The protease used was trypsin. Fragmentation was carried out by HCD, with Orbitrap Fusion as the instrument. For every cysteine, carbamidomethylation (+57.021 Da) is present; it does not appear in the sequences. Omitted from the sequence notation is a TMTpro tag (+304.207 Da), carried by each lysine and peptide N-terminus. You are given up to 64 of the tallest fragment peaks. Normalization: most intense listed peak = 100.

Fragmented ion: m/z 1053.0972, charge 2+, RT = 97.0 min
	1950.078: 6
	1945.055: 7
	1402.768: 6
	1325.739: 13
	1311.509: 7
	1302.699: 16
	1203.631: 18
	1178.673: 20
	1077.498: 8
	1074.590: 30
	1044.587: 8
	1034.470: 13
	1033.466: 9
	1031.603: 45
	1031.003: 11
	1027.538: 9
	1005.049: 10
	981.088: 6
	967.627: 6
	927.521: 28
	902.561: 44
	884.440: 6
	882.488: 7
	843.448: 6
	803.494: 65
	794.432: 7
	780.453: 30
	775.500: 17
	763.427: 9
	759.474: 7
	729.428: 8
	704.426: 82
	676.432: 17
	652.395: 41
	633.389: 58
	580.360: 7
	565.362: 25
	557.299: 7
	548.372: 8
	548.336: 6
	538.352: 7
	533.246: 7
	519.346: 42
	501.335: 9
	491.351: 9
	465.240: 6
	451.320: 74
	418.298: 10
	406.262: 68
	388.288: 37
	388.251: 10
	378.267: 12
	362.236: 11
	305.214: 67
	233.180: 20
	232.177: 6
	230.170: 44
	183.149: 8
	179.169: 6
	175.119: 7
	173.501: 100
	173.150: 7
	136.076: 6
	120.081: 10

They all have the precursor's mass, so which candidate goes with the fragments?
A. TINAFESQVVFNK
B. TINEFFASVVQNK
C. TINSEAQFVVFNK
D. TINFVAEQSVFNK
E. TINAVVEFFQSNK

E = TINAVVEFFQSNK.

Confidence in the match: 0.99
Fragment annotation: 120.08 imm. F; 305.21 whole tag; 378.27 a(1); 406.26 b(1); 451.32 y(1); 491.35 a(2); 501.34 b(2)-H2O; 519.35 b(2); 548.34 y(2)-NH3; 565.36 y(2); 633.39 b(3); 652.40 y(3); 676.43 a(4); 704.43 b(4); 763.43 y(4)-NH3; 775.50 a(5); 780.45 y(4); 803.49 b(5); 902.56 b(6); 927.52 y(5); 1031.60 b(7); 1044.59 precursor-NH3^2; 1074.59 y(6); 1178.67 b(8); 1203.63 y(7); 1302.70 y(8); 1325.74 b(9)